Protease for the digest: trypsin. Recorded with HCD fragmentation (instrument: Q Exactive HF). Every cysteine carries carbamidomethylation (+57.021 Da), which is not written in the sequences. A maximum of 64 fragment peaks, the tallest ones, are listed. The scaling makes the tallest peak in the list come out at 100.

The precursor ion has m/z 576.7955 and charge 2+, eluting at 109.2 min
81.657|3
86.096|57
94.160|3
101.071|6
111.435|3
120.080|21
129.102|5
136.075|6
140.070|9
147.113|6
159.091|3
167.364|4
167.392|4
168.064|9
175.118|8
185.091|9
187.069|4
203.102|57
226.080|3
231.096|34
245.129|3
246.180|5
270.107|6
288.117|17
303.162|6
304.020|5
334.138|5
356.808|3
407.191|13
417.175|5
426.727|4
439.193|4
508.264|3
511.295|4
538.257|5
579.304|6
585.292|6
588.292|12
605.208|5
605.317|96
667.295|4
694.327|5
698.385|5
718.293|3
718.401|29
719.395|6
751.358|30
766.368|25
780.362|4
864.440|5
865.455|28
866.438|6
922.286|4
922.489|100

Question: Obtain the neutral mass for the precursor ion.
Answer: That works out to 1151.576 Da: (m/z − 1.00728) × 2.

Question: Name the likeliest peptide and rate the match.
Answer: TEGFLPFWR
Chance of being right: 0.99

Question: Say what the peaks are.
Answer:
| m/z | ion |
|---|---|
| 175.118 | y1 +R |
| 508.264 | y3 +FW |
| 605.317 | y4 +P |
| 303.162 | y4²⁺ |
| 718.401 | y5 +L |
| 922.489 | y7 +GF |
| 231.096 | b2 +TE |
| 288.117 | b3 +G |
| 588.292 | y4-NH3 |
| 270.107 | b3-H2O |
| 417.175 | b4-H2O |
| 203.102 | a2 |
| 187.069 | internal-EG |
| 245.129 | internal-PF |
| 334.138 | internal-EGF |
| 86.096 | L/I immonium |
| 120.080 | F immonium |
| 159.091 | W immonium |

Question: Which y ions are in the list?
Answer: y1, y3, y4, y5 and y7.

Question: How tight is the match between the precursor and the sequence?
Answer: Compared with the calculated m/z (576.7955), the error amounts to +0.1 ppm.

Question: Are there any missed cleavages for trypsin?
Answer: It has none.